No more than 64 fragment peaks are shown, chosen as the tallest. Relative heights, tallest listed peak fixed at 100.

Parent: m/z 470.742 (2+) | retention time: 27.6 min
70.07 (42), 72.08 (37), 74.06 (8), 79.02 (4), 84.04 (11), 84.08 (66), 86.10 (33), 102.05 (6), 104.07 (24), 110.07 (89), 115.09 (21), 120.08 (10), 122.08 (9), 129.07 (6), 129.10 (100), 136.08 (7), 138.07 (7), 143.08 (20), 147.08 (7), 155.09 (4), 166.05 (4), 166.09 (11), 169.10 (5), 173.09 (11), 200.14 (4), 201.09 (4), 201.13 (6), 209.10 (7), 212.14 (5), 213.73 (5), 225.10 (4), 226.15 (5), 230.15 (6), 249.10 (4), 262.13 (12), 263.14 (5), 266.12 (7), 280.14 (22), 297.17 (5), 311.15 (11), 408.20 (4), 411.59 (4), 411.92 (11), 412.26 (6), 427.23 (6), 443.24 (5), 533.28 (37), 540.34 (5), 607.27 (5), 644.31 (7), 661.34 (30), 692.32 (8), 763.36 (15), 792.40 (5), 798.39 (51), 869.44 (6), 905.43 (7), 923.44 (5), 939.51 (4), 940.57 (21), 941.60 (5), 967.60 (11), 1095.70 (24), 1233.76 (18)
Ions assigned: y1+ (166.09) | y2+ (263.14) | y5+ (533.28) | y6+ (661.34) | y7+ (798.39) | y8+ (869.44) | b2+ (143.08) | b3+ (280.14) | b4+ (408.20) | y6-NH3+ (644.31) | b3-H2O+ (262.13) | a2+ (115.09) | imm. P (70.07) | imm. Q-NH3 (84.04) | imm. H (110.07) | imm. F (120.08)
Ranking:
1. AAHQGGRPF, 0.99
Mods: none
Monoisotopic mass: 939.4675 Da
Explained intensity: 40%
Cleavages seen: 6 of 8
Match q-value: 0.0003
Organism: Homo sapiens

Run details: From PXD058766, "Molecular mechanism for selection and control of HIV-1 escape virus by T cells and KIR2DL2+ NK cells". Species in the dataset: Homo sapiens and Human immunodeficiency virus 1. Conditions of this sample: strain: CD4.221-C*12:02; material: B lymphoblastoid cells; treatment: HIV-1 NL4-3 PolV472A infection; genotype: virus Pol V472A mutant; time: 3 days post infection; extract: HLA class I peptides (W6/32 immunoprecipitation); fraction: even fraction pool. The peptides were not produced by a protease digestion step. Spectra were acquired on Q Exactive HF.